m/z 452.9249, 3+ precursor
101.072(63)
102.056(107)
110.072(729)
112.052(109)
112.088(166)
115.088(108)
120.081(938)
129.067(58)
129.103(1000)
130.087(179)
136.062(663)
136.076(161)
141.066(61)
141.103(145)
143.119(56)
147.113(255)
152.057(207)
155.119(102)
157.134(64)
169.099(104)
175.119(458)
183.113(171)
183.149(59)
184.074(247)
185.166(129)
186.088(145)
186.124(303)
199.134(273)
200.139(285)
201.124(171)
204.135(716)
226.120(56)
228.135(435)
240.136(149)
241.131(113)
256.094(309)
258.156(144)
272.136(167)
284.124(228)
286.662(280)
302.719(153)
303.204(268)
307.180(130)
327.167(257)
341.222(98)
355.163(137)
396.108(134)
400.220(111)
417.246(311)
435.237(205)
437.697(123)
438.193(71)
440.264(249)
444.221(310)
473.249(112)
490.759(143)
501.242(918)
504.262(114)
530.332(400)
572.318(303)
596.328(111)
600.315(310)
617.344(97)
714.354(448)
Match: TRADGVNILNVGK
Chance of being right: 0.99
Could also be: none
Modified residues: none
Explained intensity: 41%
Cleavages seen: 10 of 12
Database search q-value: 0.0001
Observed mass: 1355.753 Da
Stretches of unproven order: T1-R2, A3-D4
Fragment assignments:
101.072(63) "unassigned"
102.056(107) "unassigned"
110.072(729) "unassigned"
112.052(109) "unassigned"
112.088(166) "imm. R-NH3"
115.088(108) "unassigned"
120.081(938) "unassigned"
129.067(58) "unassigned"
129.103(1000) "y1-H2O"
130.087(179) "y1-NH3"
136.062(663) "unassigned"
136.076(161) "unassigned"
141.066(61) "unassigned"
141.103(145) "unassigned"
143.119(56) "unassigned"
147.113(255) "y1"
152.057(207) "unassigned"
155.119(102) "unassigned"
157.134(64) "unassigned"
169.099(104) "unassigned"
175.119(458) "unassigned"
183.113(171) "unassigned"
183.149(59) "unassigned"
184.074(247) "unassigned"
185.166(129) "unassigned"
186.088(145) "unassigned"
186.124(303) "y2-H2O"
199.134(273) "unassigned"
200.139(285) "unassigned"
201.124(171) "unassigned"
204.135(716) "y2"
226.120(56) "unassigned"
228.135(435) "unassigned"
240.136(149) "unassigned"
241.131(113) "b2-NH3"
256.094(309) "unassigned"
258.156(144) "b2"
272.136(167) "unassigned"
284.124(228) "unassigned"
286.662(280) "unassigned"
302.719(153) "unassigned"
303.204(268) "y3"
307.180(130) "unassigned"
327.167(257) "unassigned"
341.222(98) "unassigned"
355.163(137) "unassigned"
396.108(134) "unassigned"
400.220(111) "y4-NH3"
417.246(311) "y4"
435.237(205) "unassigned"
437.697(123) "unassigned"
438.193(71) "unassigned"
440.264(249) "unassigned"
444.221(310) "b4"
473.249(112) "a5"
490.759(143) "unassigned"
501.242(918) "b5"
504.262(114) "unassigned"
530.332(400) "y5"
572.318(303) "a6"
596.328(111) "unassigned"
600.315(310) "b6"
617.344(97) "unassigned"
714.354(448) "b7"

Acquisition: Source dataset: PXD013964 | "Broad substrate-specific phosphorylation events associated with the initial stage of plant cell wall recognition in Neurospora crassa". Sample source (organism): Neurospora crassa. Conditions of this sample: strain: FGSC 2489; genotype: wild type; medium: Vogel's salts, pre-grown on 2% sucrose; treatment: D-galacturonic acid + L-rhamnose; dose: 1 mM each; time: 2 minute; extract: IMAC phosphopeptide enrichment. Enzymatic digestion was performed using trypsin. Data were collected on Q Exactive.